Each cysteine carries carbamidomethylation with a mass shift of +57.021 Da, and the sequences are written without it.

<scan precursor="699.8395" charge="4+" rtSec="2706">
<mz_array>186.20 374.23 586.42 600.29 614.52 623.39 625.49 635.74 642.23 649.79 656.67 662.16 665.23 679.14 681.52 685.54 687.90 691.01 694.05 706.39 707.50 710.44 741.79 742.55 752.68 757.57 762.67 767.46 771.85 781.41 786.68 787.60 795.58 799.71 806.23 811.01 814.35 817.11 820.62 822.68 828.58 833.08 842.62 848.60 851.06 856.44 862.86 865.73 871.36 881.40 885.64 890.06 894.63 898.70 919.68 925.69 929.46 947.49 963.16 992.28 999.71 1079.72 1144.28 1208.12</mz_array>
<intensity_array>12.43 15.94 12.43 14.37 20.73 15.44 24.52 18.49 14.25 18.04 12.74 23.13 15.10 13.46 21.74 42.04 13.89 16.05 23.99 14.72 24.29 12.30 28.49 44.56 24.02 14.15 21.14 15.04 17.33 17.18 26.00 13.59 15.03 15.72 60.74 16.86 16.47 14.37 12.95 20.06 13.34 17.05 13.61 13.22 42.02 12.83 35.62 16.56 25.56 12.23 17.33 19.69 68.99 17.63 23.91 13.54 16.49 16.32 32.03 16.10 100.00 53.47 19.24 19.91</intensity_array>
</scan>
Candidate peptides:
1. GKPVEKCPLSGACYSPEFRGQICR - very likely, 90%
Modified residues: only the fixed ones; Elemental formula: C119H190N36O36S3; Monoisotopic mass: 2795.3306 Da; Intensity explained: 27%; Bond coverage: 8 of 23; Protein's organism: Pogona vitticeps; Measured neutral mass: 2795.329 Da
Assignments:
- 999.71: y17²⁺
- 894.63: y15²⁺
- 1079.72: y18²⁺
- 851.06: y14²⁺
- 871.36: y22³⁺
- 625.49: y10²⁺
- 822.68: y13²⁺
- 1208.12: y20²⁺
- 781.41: b7-H2O
- 186.20: b2

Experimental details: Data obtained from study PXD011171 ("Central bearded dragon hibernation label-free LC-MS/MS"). Organism(s): Pogona vitticeps. Proteolysis: trypsin. Measurements were performed with Orbitrap Fusion Lumos as the instrument. The fragment scans are low resolution (about ±0.5 m/z).